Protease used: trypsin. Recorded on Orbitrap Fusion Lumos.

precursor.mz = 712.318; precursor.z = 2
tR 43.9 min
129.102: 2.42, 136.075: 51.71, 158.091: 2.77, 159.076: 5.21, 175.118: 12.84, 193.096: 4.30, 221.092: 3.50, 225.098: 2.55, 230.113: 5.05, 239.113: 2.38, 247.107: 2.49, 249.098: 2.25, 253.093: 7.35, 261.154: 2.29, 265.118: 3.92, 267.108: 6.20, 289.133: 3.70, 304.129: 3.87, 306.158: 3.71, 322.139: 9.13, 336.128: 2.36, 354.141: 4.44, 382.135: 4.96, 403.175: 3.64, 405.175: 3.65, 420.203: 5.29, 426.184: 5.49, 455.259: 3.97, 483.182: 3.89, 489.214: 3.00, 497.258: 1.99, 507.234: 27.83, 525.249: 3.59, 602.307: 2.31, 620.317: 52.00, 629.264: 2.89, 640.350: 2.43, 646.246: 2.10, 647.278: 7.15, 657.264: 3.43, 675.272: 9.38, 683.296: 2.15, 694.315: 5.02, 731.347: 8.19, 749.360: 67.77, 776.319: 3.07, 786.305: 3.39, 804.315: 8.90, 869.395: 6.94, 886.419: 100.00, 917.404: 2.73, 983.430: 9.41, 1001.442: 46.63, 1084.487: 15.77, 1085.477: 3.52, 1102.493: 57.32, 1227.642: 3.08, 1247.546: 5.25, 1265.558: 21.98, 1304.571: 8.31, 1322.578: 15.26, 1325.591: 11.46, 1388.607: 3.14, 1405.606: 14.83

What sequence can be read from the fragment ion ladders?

Precursor m/z 712.318, charge 2+, neutral mass 1422.621 Da.

For the y series, read from the C-terminus and start from water plus a proton (19.018):
y1 175.118: +156.100 = R
y2 306.158: +131.040 = M
y3 420.203: +114.045 = N
y4 507.234: +87.031 = S
y5 620.317: +113.083 = L/I
y6 749.360: +129.043 = E
y7 886.419: +137.059 = H
y8 1001.442: +115.023 = D
y9 1102.493: +101.051 = T
y10 1265.558: +163.065 = Y
y11 1322.578: +57.020 = G
MH+ exceeds the last y ion by 101.05, corresponding to T

b ladder (N-terminus first), start = proton (1.007):
b2 159.076: +158.069 = maybe A + S, or G + T; order not shown
b3 322.139: +163.063 = Y
b? 675.272: +353.133 = an open gap
b? 804.315: +129.043 = E
b? 917.404: +113.089 = L/I

The matched sequence, TGYTDHELSNMR, has a theoretical mass of 1422.620 Da. Note that the steps do not separate L from I.

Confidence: 99%
Explained peaks:
imm(Y): 136.075
y1-NH3: 158.091
b2: 159.076
y1: 175.118
internal-GY-CO: 193.096
internal-GY: 221.092
internal-DH-CO: 225.098
internal-HE-CO: 239.113
internal-YT-H2O: 247.107
internal-HE-H2O: 249.098
internal-DH: 253.093
internal-YT: 265.118
internal-HE: 267.108
y2-NH3: 289.133
b3-H2O: 304.129
y2: 306.158
b3: 322.139
internal-TDH-H2O: 336.128
internal-TDH: 354.141
internal-DHE: 382.135
y3-NH3: 403.175
b4-H2O: 405.175
y3: 420.203
internal-TDHE: 483.182
y4: 507.234
y5-H2O: 602.307
y5: 620.317
a6: 647.278
b6-H2O: 657.264
b6: 675.272
y6-H2O: 731.347
y6: 749.360
a7: 776.319
b7-H2O: 786.305
b7: 804.315
y7-NH3: 869.395
y7: 886.419
b8: 917.404
y8-H2O: 983.430
y8: 1001.442
y9-H2O: 1084.487
y9: 1102.493
y10-H2O: 1247.546
y10: 1265.558
y11-H2O: 1304.571
y11: 1322.578